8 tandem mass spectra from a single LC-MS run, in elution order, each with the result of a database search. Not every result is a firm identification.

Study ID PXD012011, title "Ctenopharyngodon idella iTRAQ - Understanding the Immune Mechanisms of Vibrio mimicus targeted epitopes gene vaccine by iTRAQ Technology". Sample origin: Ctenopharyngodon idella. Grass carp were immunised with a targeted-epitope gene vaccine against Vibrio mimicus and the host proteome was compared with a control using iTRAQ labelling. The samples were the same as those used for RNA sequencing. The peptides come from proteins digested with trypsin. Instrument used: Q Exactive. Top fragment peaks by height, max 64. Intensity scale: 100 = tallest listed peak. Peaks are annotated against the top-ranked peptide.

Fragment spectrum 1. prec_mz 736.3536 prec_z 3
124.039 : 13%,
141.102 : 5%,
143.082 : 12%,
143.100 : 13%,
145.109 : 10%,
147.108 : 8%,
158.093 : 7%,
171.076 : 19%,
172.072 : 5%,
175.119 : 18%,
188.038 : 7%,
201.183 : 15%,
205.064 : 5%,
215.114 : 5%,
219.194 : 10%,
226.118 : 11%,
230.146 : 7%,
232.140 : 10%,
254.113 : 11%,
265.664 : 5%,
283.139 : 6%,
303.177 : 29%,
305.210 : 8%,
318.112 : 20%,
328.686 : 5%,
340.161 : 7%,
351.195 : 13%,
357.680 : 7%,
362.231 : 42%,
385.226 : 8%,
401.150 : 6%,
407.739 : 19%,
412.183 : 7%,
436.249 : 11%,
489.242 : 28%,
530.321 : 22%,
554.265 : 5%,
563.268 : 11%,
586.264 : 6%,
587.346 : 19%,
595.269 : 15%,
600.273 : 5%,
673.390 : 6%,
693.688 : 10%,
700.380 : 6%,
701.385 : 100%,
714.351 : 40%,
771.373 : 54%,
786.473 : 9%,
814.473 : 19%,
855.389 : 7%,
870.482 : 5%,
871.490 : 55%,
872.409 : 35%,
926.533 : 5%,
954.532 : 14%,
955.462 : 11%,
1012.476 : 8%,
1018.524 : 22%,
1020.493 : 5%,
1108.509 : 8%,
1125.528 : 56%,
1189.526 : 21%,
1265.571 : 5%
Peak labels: none
Sequence: unassigned

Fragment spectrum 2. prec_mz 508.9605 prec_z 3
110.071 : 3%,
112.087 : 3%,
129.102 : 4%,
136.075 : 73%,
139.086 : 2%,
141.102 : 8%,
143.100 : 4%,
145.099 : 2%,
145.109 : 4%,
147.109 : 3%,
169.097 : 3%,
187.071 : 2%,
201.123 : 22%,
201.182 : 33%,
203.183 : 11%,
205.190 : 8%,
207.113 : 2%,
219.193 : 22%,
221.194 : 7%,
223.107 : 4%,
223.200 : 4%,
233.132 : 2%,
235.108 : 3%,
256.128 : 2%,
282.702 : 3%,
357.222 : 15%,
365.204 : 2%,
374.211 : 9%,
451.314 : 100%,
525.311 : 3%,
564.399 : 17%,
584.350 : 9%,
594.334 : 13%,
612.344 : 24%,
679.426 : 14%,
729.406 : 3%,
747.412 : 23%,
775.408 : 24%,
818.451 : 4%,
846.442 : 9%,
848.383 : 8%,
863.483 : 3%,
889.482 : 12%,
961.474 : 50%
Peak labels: 451.314 -> y1+ +K[iTRAQ8plex]; 564.399 -> y2+ +I; 282.702 -> y2++; 679.426 -> y3+ +D; 201.123 -> b2+ +LS; 357.222 -> b3+ +R; 525.311 -> b5+ +PA; 612.344 -> b6+ +S; 775.408 -> b7+ +Y; 846.442 -> b8+ +A; 961.474 -> b9+ +D; 594.334 -> b6-H2O+; 584.350 -> a6+; 747.412 -> a7+; 818.451 -> a8+; 141.102 -> internal PA-CO; 169.097 -> internal PA; 187.071 -> internal AD; 207.113 -> internal YA-CO; 235.108 -> internal YA; 256.128 -> internal PAS; 112.087 -> imm R-NH3; 136.075 -> imm Y
Sequence: LSRPASYADIK[iTRAQ8plex] [99%]
Modified residues: an iTRAQ 8-plex tag on K11; Matched intensity: 74%

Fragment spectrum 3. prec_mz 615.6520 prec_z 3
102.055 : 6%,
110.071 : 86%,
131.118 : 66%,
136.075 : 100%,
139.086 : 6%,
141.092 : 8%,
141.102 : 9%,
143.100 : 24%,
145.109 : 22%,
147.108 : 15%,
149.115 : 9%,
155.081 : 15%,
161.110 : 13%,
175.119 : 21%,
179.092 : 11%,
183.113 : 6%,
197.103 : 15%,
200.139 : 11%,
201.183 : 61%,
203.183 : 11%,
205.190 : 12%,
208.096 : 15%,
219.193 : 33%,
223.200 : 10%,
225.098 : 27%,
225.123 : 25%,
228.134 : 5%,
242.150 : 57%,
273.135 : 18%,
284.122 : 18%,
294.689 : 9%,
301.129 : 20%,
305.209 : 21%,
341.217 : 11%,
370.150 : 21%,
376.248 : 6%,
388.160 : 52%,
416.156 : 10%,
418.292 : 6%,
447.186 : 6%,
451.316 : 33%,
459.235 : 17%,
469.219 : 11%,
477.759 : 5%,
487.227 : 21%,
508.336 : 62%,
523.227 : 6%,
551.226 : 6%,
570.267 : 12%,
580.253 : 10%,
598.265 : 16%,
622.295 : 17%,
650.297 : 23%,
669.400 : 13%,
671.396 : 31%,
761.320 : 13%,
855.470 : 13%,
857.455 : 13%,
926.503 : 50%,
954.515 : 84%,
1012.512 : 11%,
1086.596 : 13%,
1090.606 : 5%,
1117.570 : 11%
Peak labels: 451.316 -> y1+ +K[iTRAQ8plex]; 508.336 -> y2+ +G; 671.396 -> y3+ +Y; 857.455 -> y5+ +GE; 954.515 -> y6+ +P; 477.759 -> y6++; 1117.570 -> y7+ +Y; 242.150 -> b2+ +IQ; 341.217 -> b3+ +V; 225.123 -> b2-NH3+; 284.122 -> internal PGE; 370.150 -> internal YSH-H2O; 388.160 -> internal YSH; 447.186 -> internal YPGE; 487.227 -> internal VYSH; 102.055 -> imm E; 110.071 -> imm H; 136.075 -> imm Y; 305.209 -> cleaved tag
Sequence: IQVYSHYPGEYGK[iTRAQ8plex] [99%]
Modified residues: an iTRAQ 8-plex tag on K13; Matched intensity: 48%

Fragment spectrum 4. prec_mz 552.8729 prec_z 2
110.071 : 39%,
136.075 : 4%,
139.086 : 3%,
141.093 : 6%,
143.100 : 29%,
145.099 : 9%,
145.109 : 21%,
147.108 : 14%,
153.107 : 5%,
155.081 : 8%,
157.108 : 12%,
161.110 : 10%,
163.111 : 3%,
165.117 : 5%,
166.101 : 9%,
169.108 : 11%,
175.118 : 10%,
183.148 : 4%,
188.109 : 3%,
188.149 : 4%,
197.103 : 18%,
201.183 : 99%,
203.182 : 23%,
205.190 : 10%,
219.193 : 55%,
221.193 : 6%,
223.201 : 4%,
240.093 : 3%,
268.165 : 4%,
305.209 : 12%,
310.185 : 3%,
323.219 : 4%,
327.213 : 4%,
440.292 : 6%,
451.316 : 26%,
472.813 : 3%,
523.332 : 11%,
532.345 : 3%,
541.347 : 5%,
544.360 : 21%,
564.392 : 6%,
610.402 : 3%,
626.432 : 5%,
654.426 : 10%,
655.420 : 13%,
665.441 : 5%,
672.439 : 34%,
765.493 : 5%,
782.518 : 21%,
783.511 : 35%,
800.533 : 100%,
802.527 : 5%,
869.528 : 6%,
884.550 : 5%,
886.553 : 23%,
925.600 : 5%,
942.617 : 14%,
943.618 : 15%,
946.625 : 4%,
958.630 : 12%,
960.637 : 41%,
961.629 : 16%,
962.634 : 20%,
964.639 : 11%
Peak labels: 451.316 -> y1+ +K[iTRAQ8plex]; 564.392 -> y2+ +L; 665.441 -> y3+ +T; 327.213 -> b3+ +RGI; 440.292 -> b4+ +L; 541.347 -> b5+ +T; 654.426 -> b6+ +L; 197.103 -> b2-NH3+; 310.185 -> b3-NH3+; 523.332 -> b5-H2O+; 626.432 -> a6+; 544.360 -> precursor-NH3++; 305.209 -> cleaved tag
Sequence: RGILTLK[iTRAQ8plex] [25%]; else something else [75%]

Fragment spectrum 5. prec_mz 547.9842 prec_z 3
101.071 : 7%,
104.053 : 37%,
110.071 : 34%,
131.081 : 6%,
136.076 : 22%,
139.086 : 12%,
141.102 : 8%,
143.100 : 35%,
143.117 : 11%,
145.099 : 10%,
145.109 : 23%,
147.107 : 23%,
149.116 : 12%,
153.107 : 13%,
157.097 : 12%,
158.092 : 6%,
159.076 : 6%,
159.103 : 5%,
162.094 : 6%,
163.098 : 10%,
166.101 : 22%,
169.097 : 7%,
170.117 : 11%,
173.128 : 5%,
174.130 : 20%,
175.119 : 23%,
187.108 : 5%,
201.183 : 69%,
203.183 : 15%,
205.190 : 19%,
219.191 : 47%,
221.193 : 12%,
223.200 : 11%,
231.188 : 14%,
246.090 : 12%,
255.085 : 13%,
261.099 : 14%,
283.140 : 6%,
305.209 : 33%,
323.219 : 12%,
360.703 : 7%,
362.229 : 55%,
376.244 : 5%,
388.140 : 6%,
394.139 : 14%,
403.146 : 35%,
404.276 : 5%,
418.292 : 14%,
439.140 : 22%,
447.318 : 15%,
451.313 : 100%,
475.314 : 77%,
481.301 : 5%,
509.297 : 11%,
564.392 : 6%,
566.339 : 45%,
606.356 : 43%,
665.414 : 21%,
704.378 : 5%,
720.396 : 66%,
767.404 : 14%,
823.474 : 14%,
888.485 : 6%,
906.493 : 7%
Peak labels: 451.313 -> y1+ +K[iTRAQ8plex]; 566.339 -> y2+ +D; 823.474 -> y5+ +SAV; 362.229 -> b1+ +[iTRAQ8plex]-G; 475.314 -> b2+ +I; 606.356 -> b3+ +M; 720.396 -> b4+ +N; 906.493 -> b6+ +VS; 888.485 -> b6-H2O+; 447.318 -> a2+; 104.053 -> imm M; 305.209 -> cleaved tag
Sequence: [iTRAQ8plex]-GIMNVSAVDK[iTRAQ8plex] [99%]
Modified residues: an iTRAQ 8-plex tag on the N-terminus and an iTRAQ 8-plex tag on K10; Matched intensity: 39%

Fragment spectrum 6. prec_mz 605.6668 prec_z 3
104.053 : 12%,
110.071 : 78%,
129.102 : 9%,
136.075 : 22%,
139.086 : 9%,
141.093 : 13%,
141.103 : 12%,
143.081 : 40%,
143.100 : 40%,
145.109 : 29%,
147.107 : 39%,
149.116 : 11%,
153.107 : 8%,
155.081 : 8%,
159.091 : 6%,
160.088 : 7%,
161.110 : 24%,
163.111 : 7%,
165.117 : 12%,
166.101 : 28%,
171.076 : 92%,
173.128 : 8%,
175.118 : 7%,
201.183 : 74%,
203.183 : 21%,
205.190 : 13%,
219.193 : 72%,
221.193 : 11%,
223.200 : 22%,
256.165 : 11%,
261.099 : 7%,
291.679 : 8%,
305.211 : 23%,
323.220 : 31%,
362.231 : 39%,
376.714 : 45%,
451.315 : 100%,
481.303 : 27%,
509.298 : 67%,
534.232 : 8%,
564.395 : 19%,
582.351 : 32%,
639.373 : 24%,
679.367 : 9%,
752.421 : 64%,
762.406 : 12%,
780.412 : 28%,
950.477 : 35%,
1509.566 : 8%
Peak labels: 451.315 -> y1+ +K[iTRAQ8plex]; 582.351 -> y2+ +M; 291.679 -> y2++; 639.373 -> y3+ +G; 752.421 -> y4+ +P[Oxidation]; 376.714 -> y4++; 362.231 -> b1+ +[iTRAQ8plex]-G; 509.298 -> b2+ +F; 679.367 -> b4+ +P[Oxidation]G; 780.412 -> b5+ +T; 950.477 -> b7+ +P[Oxidation]G; 762.406 -> b5-H2O+; 481.303 -> a2+; 104.053 -> imm M; 305.211 -> cleaved tag
Sequence: [iTRAQ8plex]-GFP[Oxidation]GTP[Oxidation]GLP[Oxidation]GMK[iTRAQ8plex] [75%]; else something else [25%]

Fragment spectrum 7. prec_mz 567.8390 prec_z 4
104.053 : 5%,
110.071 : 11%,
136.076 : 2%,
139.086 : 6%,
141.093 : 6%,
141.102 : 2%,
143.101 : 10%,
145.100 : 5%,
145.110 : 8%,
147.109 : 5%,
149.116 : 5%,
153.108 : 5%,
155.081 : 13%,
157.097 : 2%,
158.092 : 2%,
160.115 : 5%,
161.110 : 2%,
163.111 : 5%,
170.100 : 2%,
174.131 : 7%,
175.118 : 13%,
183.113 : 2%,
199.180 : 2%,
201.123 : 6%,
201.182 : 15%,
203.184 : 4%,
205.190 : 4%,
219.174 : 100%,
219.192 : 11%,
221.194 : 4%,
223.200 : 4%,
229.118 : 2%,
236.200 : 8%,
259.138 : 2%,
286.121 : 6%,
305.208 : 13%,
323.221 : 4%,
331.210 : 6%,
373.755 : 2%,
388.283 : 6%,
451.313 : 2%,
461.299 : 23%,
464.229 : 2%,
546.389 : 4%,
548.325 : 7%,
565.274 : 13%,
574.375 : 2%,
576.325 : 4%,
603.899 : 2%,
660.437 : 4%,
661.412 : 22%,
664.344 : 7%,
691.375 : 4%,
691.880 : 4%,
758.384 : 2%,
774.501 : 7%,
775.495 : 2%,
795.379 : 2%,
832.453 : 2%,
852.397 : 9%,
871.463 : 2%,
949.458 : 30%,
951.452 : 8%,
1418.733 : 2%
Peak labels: 175.118 -> y1+ +R; 464.229 -> y4+ +GMT; 565.274 -> y5+ +T; 664.344 -> y6+ +V; 795.379 -> y7+ +M; 852.397 -> y8+ +G; 949.458 -> y9+ +P; 691.375 -> y10++ +K[iTRAQ8plex]; 546.389 -> b2+ +IK[iTRAQ8plex]; 661.412 -> b3+ +D; 331.210 -> b3++; 774.501 -> b4+ +L; 660.437 -> b6++ +LK[iTRAQ8plex]; 158.092 -> y1-NH3+; 259.138 -> y2-NH3+; 286.121 -> internal PGM; 104.053 -> imm M; 691.880 -> y10++ 13C
Sequence: IK[iTRAQ8plex]DLLK[iTRAQ8plex]PGMVTGMTR [99%]
Modified residues: an iTRAQ 8-plex tag on K2 and an iTRAQ 8-plex tag on K6; Matched intensity: 29%

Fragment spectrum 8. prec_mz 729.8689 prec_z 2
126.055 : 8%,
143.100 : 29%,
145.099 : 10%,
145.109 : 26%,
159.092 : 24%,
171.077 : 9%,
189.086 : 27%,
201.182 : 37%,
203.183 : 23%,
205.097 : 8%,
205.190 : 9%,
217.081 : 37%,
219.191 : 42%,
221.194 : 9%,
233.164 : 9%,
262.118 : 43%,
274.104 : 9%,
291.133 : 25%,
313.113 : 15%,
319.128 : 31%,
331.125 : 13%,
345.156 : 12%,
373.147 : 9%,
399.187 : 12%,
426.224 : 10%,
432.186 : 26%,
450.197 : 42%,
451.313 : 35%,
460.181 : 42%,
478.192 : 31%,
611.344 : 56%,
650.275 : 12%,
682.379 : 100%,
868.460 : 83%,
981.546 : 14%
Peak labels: 451.313 -> y1+ +K[iTRAQ8plex]; 611.344 -> y2+ +C[Carbamidomethyl]; 682.379 -> y3+ +A; 868.460 -> y4+ +W; 981.546 -> y5+ +I; 217.081 -> b2+ +SE; 274.104 -> b3+ +G; 331.125 -> b4+ +G; 478.192 -> b5+ +F; 313.113 -> b4-H2O+; 460.181 -> b5-H2O+; 189.086 -> a2+; 450.197 -> a5+; 205.097 -> internal GF; 262.118 -> internal GGF; 159.092 -> imm W
Sequence: SEGGFIWAC[Carbamidomethyl]K[iTRAQ8plex] [99%]
Modified residues: carbamidomethylation on C9 and an iTRAQ 8-plex tag on K10; Matched intensity: 62%